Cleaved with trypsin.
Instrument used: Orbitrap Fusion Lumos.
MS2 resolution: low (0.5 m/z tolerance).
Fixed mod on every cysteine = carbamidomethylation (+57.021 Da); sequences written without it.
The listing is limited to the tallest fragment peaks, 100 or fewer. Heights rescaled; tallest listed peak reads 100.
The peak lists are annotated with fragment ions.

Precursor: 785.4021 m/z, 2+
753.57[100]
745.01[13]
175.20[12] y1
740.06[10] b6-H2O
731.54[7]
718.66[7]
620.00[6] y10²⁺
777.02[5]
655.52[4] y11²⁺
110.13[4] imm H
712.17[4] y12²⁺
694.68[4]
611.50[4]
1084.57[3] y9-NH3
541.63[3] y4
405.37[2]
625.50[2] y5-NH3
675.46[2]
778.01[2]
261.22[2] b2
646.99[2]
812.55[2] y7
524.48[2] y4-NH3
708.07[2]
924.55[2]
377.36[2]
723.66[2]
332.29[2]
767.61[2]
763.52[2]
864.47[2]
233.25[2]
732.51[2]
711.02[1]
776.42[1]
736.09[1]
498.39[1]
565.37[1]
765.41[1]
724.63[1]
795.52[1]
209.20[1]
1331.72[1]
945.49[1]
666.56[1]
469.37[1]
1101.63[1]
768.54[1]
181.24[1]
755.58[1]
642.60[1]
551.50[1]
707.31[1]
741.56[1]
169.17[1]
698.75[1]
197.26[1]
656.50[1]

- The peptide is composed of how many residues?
  Residue count: 13.

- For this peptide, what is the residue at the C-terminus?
  R (arginine).

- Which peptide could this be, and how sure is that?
  M[Oxidation]LAHCEAVTPIRR
Conf.: 0.99
Other possibilities: -

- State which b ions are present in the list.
  b2.

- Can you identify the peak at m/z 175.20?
  m/z 175.20 represents y1, namely the last residue (R), charge 1+.

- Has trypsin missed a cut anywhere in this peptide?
  Cleavage did not occur after R12; the total is 1.